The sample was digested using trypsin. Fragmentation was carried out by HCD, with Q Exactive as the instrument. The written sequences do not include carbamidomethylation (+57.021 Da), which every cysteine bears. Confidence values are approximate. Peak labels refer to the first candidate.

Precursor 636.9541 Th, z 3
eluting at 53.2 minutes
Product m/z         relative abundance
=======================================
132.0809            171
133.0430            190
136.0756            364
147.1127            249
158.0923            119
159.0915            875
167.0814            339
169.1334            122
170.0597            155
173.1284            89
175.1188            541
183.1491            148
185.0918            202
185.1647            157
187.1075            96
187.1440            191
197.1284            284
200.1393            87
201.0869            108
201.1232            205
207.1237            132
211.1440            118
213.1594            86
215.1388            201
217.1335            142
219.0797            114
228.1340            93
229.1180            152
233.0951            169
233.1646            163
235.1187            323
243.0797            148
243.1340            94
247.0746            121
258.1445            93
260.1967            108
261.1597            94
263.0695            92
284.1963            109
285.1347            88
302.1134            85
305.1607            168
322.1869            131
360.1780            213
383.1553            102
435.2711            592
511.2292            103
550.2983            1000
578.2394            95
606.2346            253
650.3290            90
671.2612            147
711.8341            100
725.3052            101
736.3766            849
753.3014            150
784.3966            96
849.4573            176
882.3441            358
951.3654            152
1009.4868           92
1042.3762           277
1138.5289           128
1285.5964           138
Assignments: 133.0430 -> imm. C(cam), 158.0923 -> y1-17, 159.0915 -> imm. W, 175.1188 -> y1, 201.1232 -> DL-28 internal, 207.1237 -> PH-28 internal, 229.1180 -> DL internal, 233.0951 -> a2, 233.1646 -> LF-28 internal, 235.1187 -> PH internal, 243.0797 -> b2-18, 261.1597 -> LF internal, 285.1347 -> HF internal, 302.1134 -> WD internal, 305.1607 -> y2-17, 322.1869 -> y2, 360.1780 -> y5-17(2+), 435.2711 -> y3, 511.2292 -> EPHF internal, 550.2983 -> y4, 606.2346 -> b5-18, 671.2612 -> PHFEC internal, 711.8341 -> y10(2+), 736.3766 -> y5, 753.3014 -> b6-18, 849.4573 -> y6, 882.3441 -> b7-18, 1009.4868 -> y7, 1042.3762 -> b8-18, 1138.5289 -> y8, 1285.5964 -> y9
Likeliest peptide: EMEPHFECLWDLFR (almost certain)
Mods: only the fixed ones | Error: +3.7 ppm | Share of listed intensity explained: 63% | Bond coverage: 10 of 13 | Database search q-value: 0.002 | Observed mass: 1907.840 Da